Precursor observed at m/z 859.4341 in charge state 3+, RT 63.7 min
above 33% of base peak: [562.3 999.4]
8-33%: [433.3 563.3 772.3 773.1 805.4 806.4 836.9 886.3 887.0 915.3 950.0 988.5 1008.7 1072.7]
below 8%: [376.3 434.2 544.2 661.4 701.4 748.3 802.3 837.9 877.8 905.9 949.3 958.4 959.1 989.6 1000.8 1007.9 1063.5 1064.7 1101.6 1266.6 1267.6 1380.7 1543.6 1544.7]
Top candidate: (tmt)-AGTELTWDYNYEVGSVEGK(tmt) - confident, 99%
Mods: a TMT 6/10/11-plex tag on the N-terminus and a TMT 6/10/11-plex tag on K19
Theoretical neutral mass: 2575.2848 Da
Share of listed intensity explained: 79%
Backbone bonds with an ion: 13 of 18
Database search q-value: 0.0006
Organism: Homo sapiens
Neutral mass: 2575.280 Da
Matched peaks:
- 999.4: b16-H2O++ or b16-NH3++
- 562.3: y3+
- 915.3: b14++
- 433.3: y2+
- 836.9: b12++
- 805.4: y6+
- 563.3: y3+ isotope
- 886.3: b13++
- 772.3: b11++
- 806.4: y6+ isotope
- 1072.7: b17++
- 988.5: b7+
- 748.3: y5+
- 661.4: y4+
- 434.2: y2+ isotope
- 376.3: y1+
- 802.3: b6+
- 1543.6: b11+
- 1266.6: b9+
- 544.2: y3-H2O+
- 989.6: b7+ isotope
- 958.4: b15++
- 701.4: b5+
- 1544.7: b11+ isotope
- 1007.9: b16++
- 905.9: b14-H2O++
- 1380.7: b10+
- 1267.6: b9+ isotope
- 1063.5: b17-H2O++

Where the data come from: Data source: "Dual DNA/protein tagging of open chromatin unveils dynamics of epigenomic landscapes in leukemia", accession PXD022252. organism=Homo sapiens. The protein sample was treated with trypsin for digestion. Instrument used: LTQ Orbitrap. Fragmentation used: CID. Fragment m/z values are accurate only to about 0.5.